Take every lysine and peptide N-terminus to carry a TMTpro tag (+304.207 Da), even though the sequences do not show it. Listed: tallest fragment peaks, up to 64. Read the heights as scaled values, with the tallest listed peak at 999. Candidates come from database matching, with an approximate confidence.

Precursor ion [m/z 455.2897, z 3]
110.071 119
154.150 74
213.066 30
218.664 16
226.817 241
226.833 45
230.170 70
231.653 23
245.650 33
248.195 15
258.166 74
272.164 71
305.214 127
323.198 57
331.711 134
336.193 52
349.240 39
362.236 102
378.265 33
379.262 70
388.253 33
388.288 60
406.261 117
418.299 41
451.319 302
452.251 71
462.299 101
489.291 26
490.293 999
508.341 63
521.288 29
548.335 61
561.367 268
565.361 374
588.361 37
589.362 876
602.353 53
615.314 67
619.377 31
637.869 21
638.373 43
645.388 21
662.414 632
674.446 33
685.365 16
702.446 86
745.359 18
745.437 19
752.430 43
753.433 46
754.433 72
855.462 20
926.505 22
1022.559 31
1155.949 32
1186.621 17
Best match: GQVIPNK
Conf.: 99%
Monoisotopic mass: 1362.8480 Da
Error: -0.6 ppm
Matched intensity: 68%
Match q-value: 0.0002
Source protein: VWFA domain-containing protein (Bd0412, Q6MQP8)
Position in protein: 376-382
Species: Bdellovibrio bacteriovorus
Measured neutral mass: 1362.847 Da
Stretches of unproven order: none
Fragment annotation:
- 451.319: y(1)
- 565.361: y(2)
- 662.414: y(3)
- 331.711: y(3)++
- 388.253: y(4)++
- 362.236: b(1)
- 490.293: b(2)
- 589.362: b(3)
- 702.446: b(4)
- 548.335: y(2)-NH3
- 645.388: y(3)-NH3
- 323.198: y(3)-NH3++
- 462.299: a(2)
- 561.367: a(3)
- 674.446: a(4)
- 305.214: whole tag

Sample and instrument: Sample source (organism): Bdellovibrio bacteriovorus HD100. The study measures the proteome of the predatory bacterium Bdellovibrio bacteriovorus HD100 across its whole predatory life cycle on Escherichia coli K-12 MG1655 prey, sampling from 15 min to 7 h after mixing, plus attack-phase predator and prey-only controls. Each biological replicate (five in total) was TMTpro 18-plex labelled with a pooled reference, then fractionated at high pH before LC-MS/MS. Sample details: strain: HD100 and K-12 MG1655; material: cell pellet; genotype: wild type; medium: Ca/HEPES buffer. Proteins were digested with trypsin. Instrument: Orbitrap Fusion Lumos.